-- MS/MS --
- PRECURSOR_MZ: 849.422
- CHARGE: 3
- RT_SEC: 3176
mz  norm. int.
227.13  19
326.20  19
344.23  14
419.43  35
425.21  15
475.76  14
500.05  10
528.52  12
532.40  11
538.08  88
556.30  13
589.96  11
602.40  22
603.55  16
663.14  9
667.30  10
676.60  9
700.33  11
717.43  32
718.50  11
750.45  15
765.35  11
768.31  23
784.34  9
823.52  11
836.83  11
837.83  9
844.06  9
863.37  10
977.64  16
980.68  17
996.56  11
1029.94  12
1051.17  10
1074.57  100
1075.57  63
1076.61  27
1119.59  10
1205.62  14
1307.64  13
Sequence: ELTPDLVIMDITMPEMDGVTAVR, high, 90%
PTMs: none
Calculated mass: 2545.2478 Da
Explained intensity: 58%
Cleavages seen: 8 of 22
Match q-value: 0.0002
Protein: Stage 0 sporulation protein A homolog (Ccel_2037, B8I3P0)
Protein positions: 45-67
Precursor neutral mass: 2545.244 Da
Order not shown by the fragments: E1-T3, P4-D5, L6-T12, E15-M16, G18-V19, T20-R23
Labelled peaks:
mz,ion
326.20,b3-H2O
344.23,b3
538.08,y10++
556.30,b5
602.40,y6
700.33,y7-NH3
717.43,y7
718.50,y7 isotope
750.45,b7-H2O
768.31,b7 or y14++
977.64,y9
1051.17,b19++
1074.57,y10
1075.57,y10 isotope
1205.62,y11

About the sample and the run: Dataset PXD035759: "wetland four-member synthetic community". Cell pellets lysed in SDS/DTT buffer at 60 °C, TCA/acetone precipitation, filter-aided sample preparation with Trypsin/LysC digestion; 2D-LC-MS/MS, label-free, on an Orbitrap instrument. Sample details: organism: Ruminiclostridium cellulolyticum + Desulfovibrio vulgaris + Methanospirillum hungatei + Methanosaeta concilii; strain: H10 + Hildenborough + JF-1 + GP6; material: cells (quad-culture cell pellet); medium: modified VM medium with 10 g/L cellulose. Digestion enzyme: trypsin. Setup: LTQ Orbitrap Elite, HCD. Fragment m/z values are accurate only to about 0.5.